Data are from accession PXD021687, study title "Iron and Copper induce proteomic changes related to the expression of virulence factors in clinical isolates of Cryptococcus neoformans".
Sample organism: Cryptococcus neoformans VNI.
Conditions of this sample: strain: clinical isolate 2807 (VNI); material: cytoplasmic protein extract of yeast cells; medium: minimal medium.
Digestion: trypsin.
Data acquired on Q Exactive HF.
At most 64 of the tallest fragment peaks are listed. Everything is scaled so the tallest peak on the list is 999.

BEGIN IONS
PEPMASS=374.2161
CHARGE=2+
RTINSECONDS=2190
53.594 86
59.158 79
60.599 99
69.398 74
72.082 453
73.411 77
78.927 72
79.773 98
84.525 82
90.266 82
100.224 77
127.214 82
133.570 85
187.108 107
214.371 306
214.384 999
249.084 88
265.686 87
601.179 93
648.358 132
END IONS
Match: VSLSDVK
Assignment confidence: highly likely
Not ruled out: none
Modified residues: none
Elemental formula: C32H58N8O12
Calculated monoisotopic mass: 746.4174 Da
Error: +0.3 ppm
Share of listed intensity explained: 21%
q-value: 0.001
Peak identities: y6 = 648.36; b2 = 187.11; Imm-V = 72.08